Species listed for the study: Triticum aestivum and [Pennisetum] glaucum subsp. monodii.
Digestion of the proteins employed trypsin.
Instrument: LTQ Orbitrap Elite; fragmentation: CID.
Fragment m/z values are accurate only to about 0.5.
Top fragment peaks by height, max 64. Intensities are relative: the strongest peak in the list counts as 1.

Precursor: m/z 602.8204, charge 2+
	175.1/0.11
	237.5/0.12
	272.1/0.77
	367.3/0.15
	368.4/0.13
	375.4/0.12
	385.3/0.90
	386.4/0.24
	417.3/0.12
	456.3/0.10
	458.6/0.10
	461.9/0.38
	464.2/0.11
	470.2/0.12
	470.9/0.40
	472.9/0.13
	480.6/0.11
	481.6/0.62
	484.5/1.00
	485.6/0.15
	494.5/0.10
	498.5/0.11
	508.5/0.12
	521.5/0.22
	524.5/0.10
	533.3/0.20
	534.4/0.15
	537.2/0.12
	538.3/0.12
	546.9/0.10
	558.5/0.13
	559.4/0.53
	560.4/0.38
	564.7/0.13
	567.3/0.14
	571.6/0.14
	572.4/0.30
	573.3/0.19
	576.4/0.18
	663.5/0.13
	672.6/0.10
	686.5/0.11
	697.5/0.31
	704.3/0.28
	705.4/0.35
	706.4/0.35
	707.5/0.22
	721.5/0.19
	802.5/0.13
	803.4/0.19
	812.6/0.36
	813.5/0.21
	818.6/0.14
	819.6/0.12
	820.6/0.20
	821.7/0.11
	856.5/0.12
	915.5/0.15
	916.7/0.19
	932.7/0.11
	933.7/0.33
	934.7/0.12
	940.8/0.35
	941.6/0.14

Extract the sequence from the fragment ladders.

Precursor at m/z 602.8204 and 2+, hence neutral mass 1203.626 Da.

The y ladder begins at 19.018 (water plus a proton) and is read from the C-terminus:
y1 175.1: +156.1 = R
y2 272.1: +97.0 = P
y3 385.3: +113.2 = L/I
y4 484.5: +99.2 = V
y6 697.5: +213.0 = a gap (could be G + R, or N + V, in either order)
y7 812.6: +115.1 = D
y8 940.8: +128.2 = K/Q
The last y ion falls 263.8 short of MH+, which corresponds to a gap (could be T + Y, in either order)

Take a proton (1.007) as the start and read the b series from the N-terminus:
b ion 508.5: +507.5 = a gap, not read here
b ion 721.5: +213.0 = a gap (could be G + R, or N + V, in either order)
b ion 820.6: +99.1 = V
b ion 933.7: +113.1 = L/I
Taking water and the last b ion from MH+ leaves 252.9 = a gap (could be P + R, in either order)

Partial sequence: {263.8}(K/Q)D{213.0}VLPR. Each L may be isoleucine.

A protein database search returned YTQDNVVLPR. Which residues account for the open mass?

The gap of 263.8 is YT, calculated 264.111.
The gap of 213.0 is NV, calculated 213.111.
Total: 1203.625 Da calculated, 1203.626 Da from the precursor.

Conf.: 99%
What each peak is: 484.5 (y4); 385.3 (y3); 272.1 (y2); 470.9 (y8^2); 812.6 (y7); 940.8 (y8); 933.7 (b8); 697.5 (y6); 386.4 (y3 13C); 521.5 (y9^2); 813.5 (y7 13C); 820.6 (b7); 721.5 (b6); 916.7 (b8-NH3); 485.6 (y4 13C); 915.5 (b8-H2O); 802.5 (b7-H2O); 508.5 (b4); 934.7 (b8 13C); 375.4 (b3-H2O); 821.7 (b7 13C); 175.1 (y1)